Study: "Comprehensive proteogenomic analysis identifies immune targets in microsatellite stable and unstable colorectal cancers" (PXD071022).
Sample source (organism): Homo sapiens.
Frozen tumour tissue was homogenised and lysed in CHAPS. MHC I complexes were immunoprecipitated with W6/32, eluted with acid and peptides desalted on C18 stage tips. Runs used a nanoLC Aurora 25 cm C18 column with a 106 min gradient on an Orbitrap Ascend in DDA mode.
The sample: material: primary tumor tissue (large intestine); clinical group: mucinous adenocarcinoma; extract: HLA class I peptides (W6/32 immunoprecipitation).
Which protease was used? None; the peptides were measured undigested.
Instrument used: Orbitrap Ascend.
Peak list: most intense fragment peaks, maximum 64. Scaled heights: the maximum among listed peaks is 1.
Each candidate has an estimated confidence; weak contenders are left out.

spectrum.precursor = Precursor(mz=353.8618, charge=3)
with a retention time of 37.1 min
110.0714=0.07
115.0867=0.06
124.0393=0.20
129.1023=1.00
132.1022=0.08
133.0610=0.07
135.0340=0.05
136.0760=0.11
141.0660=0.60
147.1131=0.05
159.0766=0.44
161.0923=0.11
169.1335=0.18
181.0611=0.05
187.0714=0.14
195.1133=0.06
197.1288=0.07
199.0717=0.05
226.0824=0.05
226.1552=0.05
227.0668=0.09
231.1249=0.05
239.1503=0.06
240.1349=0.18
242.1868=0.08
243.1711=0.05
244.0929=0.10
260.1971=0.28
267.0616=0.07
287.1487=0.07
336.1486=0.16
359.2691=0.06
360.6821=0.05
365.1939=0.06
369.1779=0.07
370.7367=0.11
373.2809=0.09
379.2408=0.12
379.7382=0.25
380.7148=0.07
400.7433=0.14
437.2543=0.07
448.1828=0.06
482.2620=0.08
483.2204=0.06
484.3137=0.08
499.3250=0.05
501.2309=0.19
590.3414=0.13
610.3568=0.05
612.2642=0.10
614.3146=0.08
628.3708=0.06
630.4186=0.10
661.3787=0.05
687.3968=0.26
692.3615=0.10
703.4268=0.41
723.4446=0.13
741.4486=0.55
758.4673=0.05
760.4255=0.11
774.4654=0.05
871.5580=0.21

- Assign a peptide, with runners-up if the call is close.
  * GEDQKEIKI (secure)

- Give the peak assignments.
  y1 132.1022, a2 159.0766, b2 187.0714, y2-H2O 242.1868, y2-NH3 243.1711, y2 260.1971, y6-H2O++ 370.7367, y3 373.2809, y6++ 379.7382, y7++ 437.2543, y4-H2O 484.3137, int(KEIK) 499.3250, int(EDQK) 501.2309, y5 630.4186, y6-NH3 741.4486

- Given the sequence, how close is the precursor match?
  From the calculated m/z, 353.8609, an error of +2.6 ppm follows.